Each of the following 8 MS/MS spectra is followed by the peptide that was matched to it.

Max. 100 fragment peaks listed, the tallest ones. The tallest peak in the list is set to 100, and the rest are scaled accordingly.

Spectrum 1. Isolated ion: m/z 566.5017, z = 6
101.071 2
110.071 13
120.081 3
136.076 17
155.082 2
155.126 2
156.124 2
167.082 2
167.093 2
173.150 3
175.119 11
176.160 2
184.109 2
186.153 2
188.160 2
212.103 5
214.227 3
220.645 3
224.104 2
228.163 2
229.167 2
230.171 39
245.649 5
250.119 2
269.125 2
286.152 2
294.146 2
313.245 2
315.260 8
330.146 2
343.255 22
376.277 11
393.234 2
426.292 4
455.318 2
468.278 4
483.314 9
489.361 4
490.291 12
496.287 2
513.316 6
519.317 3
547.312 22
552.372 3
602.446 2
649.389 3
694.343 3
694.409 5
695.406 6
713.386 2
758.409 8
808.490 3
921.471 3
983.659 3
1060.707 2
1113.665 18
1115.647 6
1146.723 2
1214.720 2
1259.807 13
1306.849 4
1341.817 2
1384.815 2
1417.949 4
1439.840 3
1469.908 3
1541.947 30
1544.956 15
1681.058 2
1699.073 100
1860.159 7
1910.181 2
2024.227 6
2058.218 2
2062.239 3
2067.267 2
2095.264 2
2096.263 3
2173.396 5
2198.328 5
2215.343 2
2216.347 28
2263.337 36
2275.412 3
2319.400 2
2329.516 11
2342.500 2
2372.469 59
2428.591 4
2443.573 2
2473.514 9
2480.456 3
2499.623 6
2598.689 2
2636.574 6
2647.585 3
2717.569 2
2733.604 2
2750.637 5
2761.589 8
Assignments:
y1 +R 175.119
y4 +PIQ 513.316
y6 +LK[TMT6plex] 983.659
y7 +Y 1146.723
y8 +L 1259.807
y13 2275.412
y14 +P 2372.469
y15 +T 2473.514
y16 +Y 2636.574
y17 +N 2750.637
b1 +[TMT6plex]-I 343.255
b2 +M[Oxidation] 490.291
b3 +G 547.312
b5 +PN 758.409
b6 +Y 921.471
y2-17 286.152
y4-17 496.287
y17-17 2733.604
b2-64 426.292
b3-64 483.314
b5-64 694.409
a1 315.260
a3 519.317
internal GPN 269.125
internal PGK[TMT6plex]K[TMT6plex]ED 1113.665
imm Q 101.071
imm Y 136.076
intact tag 230.171
Candidate sequences:
1) [TMT6plex]-IM[Oxidation]GPNYTPGK[TMT6plex]K[TMT6plex]EDLYLK[TMT6plex]PIQR - 0.99
Elemental formula: C144[13C]16H261N33[15N]4O40S
Precursor neutral mass: 3392.967 Da
Order taken from the database: G9-D13, L16-K17, P18-Q20

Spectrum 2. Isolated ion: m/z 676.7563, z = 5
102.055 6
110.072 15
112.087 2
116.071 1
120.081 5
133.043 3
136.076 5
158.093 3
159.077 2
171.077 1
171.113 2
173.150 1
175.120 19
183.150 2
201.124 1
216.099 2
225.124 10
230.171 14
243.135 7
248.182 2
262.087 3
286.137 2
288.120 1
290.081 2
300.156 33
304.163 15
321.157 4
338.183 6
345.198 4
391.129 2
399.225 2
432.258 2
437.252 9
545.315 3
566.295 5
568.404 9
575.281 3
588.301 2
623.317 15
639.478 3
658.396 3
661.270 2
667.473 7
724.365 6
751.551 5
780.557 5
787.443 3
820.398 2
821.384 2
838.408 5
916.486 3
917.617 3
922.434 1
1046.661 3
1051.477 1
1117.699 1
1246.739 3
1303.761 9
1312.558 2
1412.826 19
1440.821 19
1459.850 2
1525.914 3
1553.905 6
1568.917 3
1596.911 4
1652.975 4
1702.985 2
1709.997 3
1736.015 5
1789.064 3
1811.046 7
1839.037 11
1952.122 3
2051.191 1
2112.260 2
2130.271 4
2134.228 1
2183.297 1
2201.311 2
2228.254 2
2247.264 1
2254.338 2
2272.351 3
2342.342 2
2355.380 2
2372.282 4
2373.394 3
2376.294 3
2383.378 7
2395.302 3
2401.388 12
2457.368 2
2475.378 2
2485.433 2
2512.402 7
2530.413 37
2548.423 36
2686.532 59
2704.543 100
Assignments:
y1 +R 175.120
y2 +Y 338.183
y3 +V 437.252
y4 +E 566.295
y5 +G 623.317
y6 +T 724.365
y7 +N 838.408
b2 +[Acetyl]-SI 243.135
b3 +G 300.156
b4 +V 399.225
b15 1839.037
b16 +I 1952.122
b17 +V 2051.191
y1-17 158.093
y2-17 321.157
y7-18 820.398
y7-17 821.384
y8-17 922.434
y9-17 1051.477
y11-17 1312.558
b2-18 225.124
b18-18 2134.228
a1 102.055
a15 1811.046
internal TGE 288.120
internal TC[Carbamidomethyl]E 391.129
internal PIK[TMT6plex] 568.404
internal VPIK[TMT6plex] 667.473
internal PIK[TMT6plex]VL 780.557
internal PIK[TMT6plex]VLH 917.617
imm H 110.072
imm R-17 112.087
imm C(cam) 133.043
imm Y 136.076
intact tag 230.171
Candidate sequences:
1) [Acetyl]-SIGVPIK[TMT6plex]VLHEAEGHIVTC[Carbamidomethyl]ETNTGEVYR - 0.90
Elemental formula: C145[13C]4H240N39[15N]O47S
Precursor neutral mass: 3378.745 Da
Order taken from the database: S1-I2, P5-H15, T18-T21

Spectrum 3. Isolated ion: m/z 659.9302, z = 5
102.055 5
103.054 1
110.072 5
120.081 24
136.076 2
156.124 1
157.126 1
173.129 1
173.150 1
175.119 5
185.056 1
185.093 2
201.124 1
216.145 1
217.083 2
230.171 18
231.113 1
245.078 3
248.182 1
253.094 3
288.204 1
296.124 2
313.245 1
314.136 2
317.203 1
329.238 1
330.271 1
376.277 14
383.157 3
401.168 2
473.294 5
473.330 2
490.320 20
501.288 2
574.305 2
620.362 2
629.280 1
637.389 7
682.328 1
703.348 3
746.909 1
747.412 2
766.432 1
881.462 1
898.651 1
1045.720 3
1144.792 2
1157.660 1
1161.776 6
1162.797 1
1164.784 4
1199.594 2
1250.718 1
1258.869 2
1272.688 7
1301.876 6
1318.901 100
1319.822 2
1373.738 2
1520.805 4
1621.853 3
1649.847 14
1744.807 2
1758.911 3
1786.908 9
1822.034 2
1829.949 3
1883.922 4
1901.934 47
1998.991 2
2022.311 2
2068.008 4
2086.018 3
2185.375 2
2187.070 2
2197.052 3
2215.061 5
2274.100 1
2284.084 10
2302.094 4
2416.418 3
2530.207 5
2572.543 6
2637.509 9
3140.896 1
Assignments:
y1 +K[TMT6plex] 376.277
y2 +N 490.320
y3 +F 637.389
y4 +E 766.432
y5 +D 881.462
b1 +[TMT6plex]-S 317.203
b3 +QE 574.305
b4 +E 703.348
b6 +PK[TMT6plex] 1157.660
b7 +D 1272.688
b8 +T 1373.738
b9 +F 1520.805
b10 +E 1649.847
b11 +H 1786.908
b12 +D 1901.934
b13 +P 1998.991
b14 +S 2086.018
b15 +E 2215.061
b16 +S 2302.094
b18 +ID 2530.207
y2-17 473.294
y3-17 620.362
b12-18 1883.922
b14-18 2068.008
b15-18 2197.052
b16-18 2284.084
a10 1621.853
a11 1758.911
a15 2187.070
a16 2274.100
internal SI-28 173.129
internal PS 185.093
internal SI 201.124
internal DT 217.083
internal DE 245.078
internal HD 253.094
internal PSE-18 296.124
internal PSE 314.136
internal PSES 401.168
internal PSESID 629.280
imm E 102.055
imm H 110.072
imm F 120.081
intact tag 230.171
Candidate sequences:
1) [TMT6plex]-SQEEPK[TMT6plex]DTFEHDPSESIDEFNK[TMT6plex] - 0.99
Elemental formula: C135[13C]12H222N31[15N]3O51
Precursor neutral mass: 3294.615 Da
Order taken from the database: Q2-E3, P5-K6

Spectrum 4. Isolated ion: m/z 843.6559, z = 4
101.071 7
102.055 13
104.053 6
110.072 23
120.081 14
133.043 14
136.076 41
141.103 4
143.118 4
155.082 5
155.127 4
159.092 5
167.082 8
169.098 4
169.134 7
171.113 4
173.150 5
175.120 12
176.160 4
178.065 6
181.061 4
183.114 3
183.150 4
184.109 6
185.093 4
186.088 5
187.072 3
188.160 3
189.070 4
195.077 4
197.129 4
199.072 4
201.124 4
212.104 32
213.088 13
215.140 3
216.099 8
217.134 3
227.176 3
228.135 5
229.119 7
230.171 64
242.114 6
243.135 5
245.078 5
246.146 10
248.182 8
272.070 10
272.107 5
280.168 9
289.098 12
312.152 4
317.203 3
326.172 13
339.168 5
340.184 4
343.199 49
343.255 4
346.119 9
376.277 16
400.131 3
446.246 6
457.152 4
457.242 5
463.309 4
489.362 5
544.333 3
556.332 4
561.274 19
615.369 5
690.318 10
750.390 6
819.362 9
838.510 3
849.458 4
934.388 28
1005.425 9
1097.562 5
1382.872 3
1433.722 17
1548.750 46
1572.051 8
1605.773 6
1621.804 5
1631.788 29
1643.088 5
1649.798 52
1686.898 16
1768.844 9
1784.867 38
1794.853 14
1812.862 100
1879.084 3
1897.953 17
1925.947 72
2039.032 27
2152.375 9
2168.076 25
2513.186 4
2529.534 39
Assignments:
y2 +NL 246.146
y3 +P 343.199
y4 +N 457.242
b1 +[TMT6plex]-S 317.203
b2 +E 446.246
b3 +D 561.274
b4 +E 690.318
b5 +E 819.362
b6 +D 934.388
b7 +A 1005.425
b9 +AK[TMT6plex] 1433.722
b10 +D 1548.750
b11 +T 1649.798
b12 +Y 1812.862
b13 +I 1925.947
b14 +I 2039.032
b15 +E 2168.076
b18 +C[Carbamidomethyl]QG 2513.186
y2-18 228.135
y2-17 229.119
y3-17 326.172
b11-18 1631.788
b12-18 1794.853
a11 1621.804
a12 1784.867
a13 1897.953
internal GI-28 143.118
internal GI 171.113
internal NP-28 184.109
internal QG 186.088
internal DA 187.072
internal GM 189.070
internal NP 212.104
internal IE-28 215.140
internal TN 216.099
internal II 227.176
internal IE 243.135
internal ED 245.078
internal C[Carbamidomethyl]Q 289.098
internal C[Carbamidomethyl]QG 346.119
internal AK[TMT6plex]D 544.333
internal DAAK[TMT6plex] 615.369
imm Q 101.071
imm E 102.055
imm M 104.053
imm C(cam) 133.043
imm Y 136.076
intact tag 230.171
Candidate sequences:
1) [TMT6plex]-SEDEEDAAK[TMT6plex]DTYIIEC[Carbamidomethyl]QGIGMTNPNL - 0.99
Elemental formula: C136[13C]8H229N33[15N]2O53S2
Precursor neutral mass: 3370.594 Da
Order taken from the database: A8-K9, C16-G18, I19-T22, N25-L26

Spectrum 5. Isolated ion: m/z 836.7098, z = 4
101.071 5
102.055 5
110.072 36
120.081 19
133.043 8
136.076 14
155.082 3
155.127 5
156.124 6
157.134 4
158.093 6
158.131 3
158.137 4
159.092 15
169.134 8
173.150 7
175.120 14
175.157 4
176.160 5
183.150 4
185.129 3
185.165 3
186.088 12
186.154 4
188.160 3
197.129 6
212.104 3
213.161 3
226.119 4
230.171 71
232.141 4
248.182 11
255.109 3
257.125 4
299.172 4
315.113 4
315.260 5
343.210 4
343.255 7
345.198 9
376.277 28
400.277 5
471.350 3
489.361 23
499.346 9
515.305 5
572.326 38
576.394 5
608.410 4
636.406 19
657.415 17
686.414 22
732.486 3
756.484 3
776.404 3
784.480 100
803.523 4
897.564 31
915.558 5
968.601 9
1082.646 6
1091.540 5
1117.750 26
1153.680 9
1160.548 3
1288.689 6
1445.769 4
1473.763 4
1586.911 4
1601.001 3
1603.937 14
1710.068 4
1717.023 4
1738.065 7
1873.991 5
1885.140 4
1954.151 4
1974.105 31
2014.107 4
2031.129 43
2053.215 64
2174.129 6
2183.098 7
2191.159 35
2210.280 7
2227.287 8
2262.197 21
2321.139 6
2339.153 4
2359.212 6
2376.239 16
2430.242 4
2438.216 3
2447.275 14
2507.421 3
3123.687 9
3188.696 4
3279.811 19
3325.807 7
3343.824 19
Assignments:
y1 +K[TMT6plex] 376.277
y2 +I 489.361
y5 +RK[TMT6plex]D 1117.750
y9 1603.937
y10 +I 1717.023
y12 +PC[Carbamidomethyl] 1974.105
y13 +G 2031.129
y14 +C[Carbamidomethyl] 2191.159
y15 +A 2262.197
y16 +N 2376.239
y17 +A 2447.275
b1 +[TMT6plex]-D 345.198
b3 +LG 515.305
b4 +G 572.326
b6 +IV 784.480
b7 +L 897.564
b8 +A 968.601
b9 +N 1082.646
b10 +A 1153.680
y2-18 471.350
y9-17 1586.911
y13-17 2014.107
y14-17 2174.129
y16-17 2359.212
y17-17 2430.242
a6 756.484
parent 3343.824
internal GP 155.082
internal LA-28 157.134
internal AN-28 158.093
internal LA 185.129
internal IV-28 185.165
internal AN 186.088
internal IV 213.161
internal ANA 257.125
internal LAN 299.172
internal C[Carbamidomethyl]GP 315.113
imm Q 101.071
imm C(cam) 133.043
imm W 159.092
intact tag 230.171
Candidate sequences:
1) [TMT6plex]-DLGGIVLANAC[Carbamidomethyl]GPC[Carbamidomethyl]IGQWDRK[TMT6plex]DIK[TMT6plex] - 0.99
Elemental formula: C138[13C]12H246N37[15N]3O41S2
Precursor neutral mass: 3342.810 Da
Order taken from the database: L2-G3, I5-V6, P13-C14, G16-D19, R20-D22

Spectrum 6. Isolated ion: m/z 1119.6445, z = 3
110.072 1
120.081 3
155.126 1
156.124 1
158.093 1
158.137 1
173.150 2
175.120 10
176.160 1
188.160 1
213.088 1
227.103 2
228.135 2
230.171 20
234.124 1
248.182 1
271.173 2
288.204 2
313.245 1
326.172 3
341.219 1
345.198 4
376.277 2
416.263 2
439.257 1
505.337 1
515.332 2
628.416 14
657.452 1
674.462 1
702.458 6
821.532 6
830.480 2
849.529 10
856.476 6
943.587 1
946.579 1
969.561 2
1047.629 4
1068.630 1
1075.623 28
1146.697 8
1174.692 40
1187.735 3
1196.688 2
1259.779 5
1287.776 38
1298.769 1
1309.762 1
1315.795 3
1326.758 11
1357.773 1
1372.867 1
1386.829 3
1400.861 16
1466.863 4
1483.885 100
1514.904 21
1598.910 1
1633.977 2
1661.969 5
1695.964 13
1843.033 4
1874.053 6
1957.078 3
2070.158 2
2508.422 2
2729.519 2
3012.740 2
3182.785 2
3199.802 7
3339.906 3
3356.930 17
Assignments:
y1 +R 175.120
y2 +L 288.204
y3 +Q 416.263
y4 +V 515.332
y5 +I 628.416
y7 +SD 830.480
y8 +K[TMT6plex] 1187.735
y9 +Q 1315.795
y10 +A 1386.829
y11 +P 1483.885
y12 +D 1598.910
y13 +P 1695.964
y14 +F 1843.033
y15 +N 1957.078
y16 +I 2070.158
y20 2508.422
y22 +K[TMT6plex]F 3012.740
b1 +[TMT6plex]-D 345.198
b2 +K[TMT6plex] 702.458
b3 +F 849.529
b4 +P 946.579
b5 +E 1075.623
b6 +V 1174.692
b7 +I 1287.776
b8 +I 1400.861
b9 +N 1514.904
b10 +F 1661.969
b12 +PD 1874.053
b18 2729.519
y1-17 158.093
y9-17 1298.769
y11-17 1466.863
a2 674.462
a3 821.532
a5 1047.629
a6 1146.697
a7 1259.779
a8 1372.867
a10 1633.977
parent 3356.930
internal PD 213.088
internal PE 227.103
internal IN 228.135
internal PEV 326.172
internal IIN 341.219
internal PEVI 439.257
internal K[TMT6plex]F 505.337
internal PAQK[TMT6plex]SD 856.476
imm F 120.081
intact tag 230.171
Candidate sequences:
1) [TMT6plex]-DK[TMT6plex]FPEVIINFPDPAQK[TMT6plex]SDIVQLR - 0.99
Elemental formula: C146[13C]12H253N34[15N]3O42
Precursor neutral mass: 3355.912 Da
Order taken from the database: S17-D18

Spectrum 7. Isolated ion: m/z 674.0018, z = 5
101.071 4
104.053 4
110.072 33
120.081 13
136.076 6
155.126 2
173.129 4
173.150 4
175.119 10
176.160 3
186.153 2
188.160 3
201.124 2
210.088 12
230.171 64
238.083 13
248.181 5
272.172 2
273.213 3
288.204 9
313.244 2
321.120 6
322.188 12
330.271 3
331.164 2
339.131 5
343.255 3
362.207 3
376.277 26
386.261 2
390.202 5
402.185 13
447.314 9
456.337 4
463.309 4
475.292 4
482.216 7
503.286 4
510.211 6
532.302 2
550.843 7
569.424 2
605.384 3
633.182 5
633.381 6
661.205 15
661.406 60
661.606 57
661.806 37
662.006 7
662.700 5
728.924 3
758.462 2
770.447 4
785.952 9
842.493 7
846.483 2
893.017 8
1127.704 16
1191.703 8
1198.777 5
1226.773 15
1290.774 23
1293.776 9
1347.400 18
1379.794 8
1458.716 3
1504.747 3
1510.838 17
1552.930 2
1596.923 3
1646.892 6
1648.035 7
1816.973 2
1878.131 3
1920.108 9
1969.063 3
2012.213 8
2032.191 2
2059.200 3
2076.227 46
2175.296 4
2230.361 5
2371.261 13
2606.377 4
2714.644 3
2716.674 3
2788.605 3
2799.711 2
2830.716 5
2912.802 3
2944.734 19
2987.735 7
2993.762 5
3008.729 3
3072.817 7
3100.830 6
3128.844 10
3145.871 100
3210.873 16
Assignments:
y1 +K[TMT6plex] 376.277
y10 1648.035
y12 +TE 1878.131
y15 +VPT 2175.296
y18 +ALK[TMT6plex] 2716.674
b1 +[TMT6plex]-C[Carbamidomethyl] 390.202
b2 +L 503.286
b6 1191.703
b7 +V 1290.774
b12 2076.227
y19-64 2799.711
y20-64 2912.802
b5-64 770.447
b6-64 1127.704
b7-64 1226.773
b12-64 2012.213
b12-17 2059.200
a1 362.207
a2 475.292
parent-64^5 661.205
imm M 104.053
imm F 120.081
intact tag 230.171
Candidate sequences:
1) [TMT6plex]-C[Carbamidomethyl]LM[Oxidation]ALK[TMT6plex]VPTTEK[TMT6plex]PTVTVNFRK[TMT6plex] - 0.90
Elemental formula: C140[13C]16H265N33[15N]4O39S2
Precursor neutral mass: 3364.973 Da
Order taken from the database: A4-K6, P8-T9, T10-E11, P13-R20

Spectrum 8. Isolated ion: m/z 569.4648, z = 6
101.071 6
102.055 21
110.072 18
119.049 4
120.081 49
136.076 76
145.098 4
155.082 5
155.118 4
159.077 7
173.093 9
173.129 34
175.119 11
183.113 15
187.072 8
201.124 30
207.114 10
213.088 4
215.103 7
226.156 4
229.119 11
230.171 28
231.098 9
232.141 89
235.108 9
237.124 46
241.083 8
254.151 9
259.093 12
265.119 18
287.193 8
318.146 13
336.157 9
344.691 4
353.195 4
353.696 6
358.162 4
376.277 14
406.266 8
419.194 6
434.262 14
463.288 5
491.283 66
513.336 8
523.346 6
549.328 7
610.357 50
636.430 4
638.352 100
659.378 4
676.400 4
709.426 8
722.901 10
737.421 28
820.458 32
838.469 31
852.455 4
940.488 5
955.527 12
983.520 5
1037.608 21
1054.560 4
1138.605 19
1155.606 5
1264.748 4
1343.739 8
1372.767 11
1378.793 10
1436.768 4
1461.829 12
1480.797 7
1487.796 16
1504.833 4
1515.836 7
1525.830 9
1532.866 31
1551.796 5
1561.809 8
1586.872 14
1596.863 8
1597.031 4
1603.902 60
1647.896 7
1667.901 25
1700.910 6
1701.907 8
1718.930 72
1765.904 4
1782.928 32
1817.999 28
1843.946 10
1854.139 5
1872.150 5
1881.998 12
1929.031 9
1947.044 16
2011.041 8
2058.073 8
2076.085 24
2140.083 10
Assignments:
y1 +R 175.119
y2 +G 232.141
y7 1037.608
y9 +AR 1264.748
y10 +N 1378.793
y11 +M[Oxidation] 1525.830
y12 +A 1596.863
y13 +A 1667.901
y14 +D 1782.928
y15 +V 1881.998
y16 +E 2011.041
y17 +E 2140.083
b1 +[TMT6plex]-G 287.193
b2 +F 434.262
b3 +G 491.283
b4 +F 638.352
b5 +V 737.421
b6 +T 838.469
y11-64 1461.829
y12-64 1532.866
y13-64 1603.902
y14-64 1718.930
y14-17 1765.904
y15-64 1817.999
y16-64 1947.044
y17-64 2076.085
b6-18 820.458
b7-18 983.520
b8-18 1054.560
b9-18 1155.606
a2 406.266
a3 463.288
a4 610.357
a5 709.426
internal AT-28 145.098
internal AT-18 155.082
internal DA-28 159.077
internal AT 173.093
internal VT-28 173.129
internal VT-18 183.113
internal DA 187.072
internal VT 201.124
internal YA-28 207.114
internal VD 215.103
internal VE 229.119
internal EE-28 231.098
internal YA 235.108
internal TY-28 237.124
internal EE-18 241.083
internal EE 259.093
internal TY 265.119
internal TYA-18 318.146
internal TYA 336.157
internal VEE 358.162
imm E 102.055
imm H 110.072
imm F 120.081
imm Y 136.076
intact tag 230.171
Candidate sequences:
1) [TMT6plex]-GFGFVTYATVEEVDAAM[Oxidation]NARPHK[TMT6plex]VDGR - 0.99
Elemental formula: C145[13C]8H237N39[15N]2O45S
Precursor neutral mass: 3410.745 Da
Order taken from the database: Y7-V10, A19-R20, P21-D25

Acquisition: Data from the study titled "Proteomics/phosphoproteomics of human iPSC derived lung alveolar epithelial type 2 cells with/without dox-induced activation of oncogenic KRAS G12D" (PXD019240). Biological source: Homo sapiens. Protein digestion was performed with trypsin. The mass spectrometer was Q Exactive HF-X. Fragment peaks have been charge-reduced to 1+ wherever their charge could be determined.